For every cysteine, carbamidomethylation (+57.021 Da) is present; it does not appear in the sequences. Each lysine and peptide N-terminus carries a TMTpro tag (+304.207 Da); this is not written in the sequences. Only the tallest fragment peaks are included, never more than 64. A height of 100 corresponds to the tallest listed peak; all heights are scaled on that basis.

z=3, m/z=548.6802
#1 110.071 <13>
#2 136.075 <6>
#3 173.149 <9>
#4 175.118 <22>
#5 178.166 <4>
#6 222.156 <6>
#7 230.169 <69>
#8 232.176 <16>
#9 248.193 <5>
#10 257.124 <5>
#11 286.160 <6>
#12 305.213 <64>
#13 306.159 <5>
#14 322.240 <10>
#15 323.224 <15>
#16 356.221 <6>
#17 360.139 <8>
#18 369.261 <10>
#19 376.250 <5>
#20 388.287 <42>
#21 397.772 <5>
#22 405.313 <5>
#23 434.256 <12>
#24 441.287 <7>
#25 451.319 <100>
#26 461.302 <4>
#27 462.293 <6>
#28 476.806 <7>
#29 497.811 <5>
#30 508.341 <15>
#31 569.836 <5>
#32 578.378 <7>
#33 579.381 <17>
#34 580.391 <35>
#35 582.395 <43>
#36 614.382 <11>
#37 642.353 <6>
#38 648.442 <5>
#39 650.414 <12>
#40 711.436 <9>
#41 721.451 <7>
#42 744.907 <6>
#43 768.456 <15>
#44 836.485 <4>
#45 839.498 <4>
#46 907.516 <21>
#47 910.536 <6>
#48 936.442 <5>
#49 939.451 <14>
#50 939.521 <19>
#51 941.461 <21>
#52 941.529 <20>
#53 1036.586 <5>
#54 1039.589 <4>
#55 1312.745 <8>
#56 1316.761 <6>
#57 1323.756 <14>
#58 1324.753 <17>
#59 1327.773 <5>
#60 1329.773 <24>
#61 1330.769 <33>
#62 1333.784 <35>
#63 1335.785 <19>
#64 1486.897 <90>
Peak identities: 451.319 is y1 | 305.213 is whole tag | 907.516 is y6 | 579.381 is y2 | 650.414 is y3 | 369.261 is b1(2+) | 721.451 is y4 | 462.293 is b3(2+) | 397.772 is b2(2+) | 497.811 is b4(2+)
Candidate peptides:
1. KGEAAQK (99%)
Mods: only the fixed ones | Molecular formula: C54[13C]21H129N13[15N]6O20 | Calculated mass: 1643.0188 Da | Explained intensity: 24% | Cleavages seen: 6 of 6 | Protein match: Ribosome-binding protein 1 (Rrbp1, Q99PL5) | Protein's organism: Mus musculus | Neutral mass: 1643.019 Da

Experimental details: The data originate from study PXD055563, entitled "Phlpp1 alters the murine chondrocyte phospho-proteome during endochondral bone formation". Sample source (organism): Mus musculus. Conditions of this sample: material: chondrocytes; extract: total protein (unenriched); fraction: 12. The proteins had been digested by trypsin. Instrument for these spectra: Orbitrap Fusion Lumos.